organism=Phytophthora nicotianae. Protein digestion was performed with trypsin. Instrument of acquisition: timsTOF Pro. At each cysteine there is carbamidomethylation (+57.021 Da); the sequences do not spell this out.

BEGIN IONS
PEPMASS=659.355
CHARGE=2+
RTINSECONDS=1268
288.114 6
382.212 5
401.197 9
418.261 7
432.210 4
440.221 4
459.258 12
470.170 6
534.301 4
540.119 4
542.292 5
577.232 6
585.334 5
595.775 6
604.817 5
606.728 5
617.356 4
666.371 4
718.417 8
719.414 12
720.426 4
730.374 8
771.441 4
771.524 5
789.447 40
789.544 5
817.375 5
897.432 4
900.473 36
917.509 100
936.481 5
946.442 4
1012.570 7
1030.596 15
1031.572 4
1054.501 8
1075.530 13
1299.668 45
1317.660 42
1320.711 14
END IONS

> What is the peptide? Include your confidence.
DTALQATQAAISK
Reliability: very strong

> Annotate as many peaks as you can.
418.261 [y4] | 617.356 [y6] | 718.417 [y7] | 789.447 [y8] | 917.509 [y9] | 459.258 [y9²⁺] | 1030.596 [y10] | 288.114 [b3] | 401.197 [b4] | 771.441 [y8-H2O] | 900.473 [y9-NH3] | 1012.570 [y10-H2O]

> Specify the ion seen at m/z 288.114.
The peak at m/z 288.114 is the ion b3, which here means the first 3 residues (DTA), charge 1+.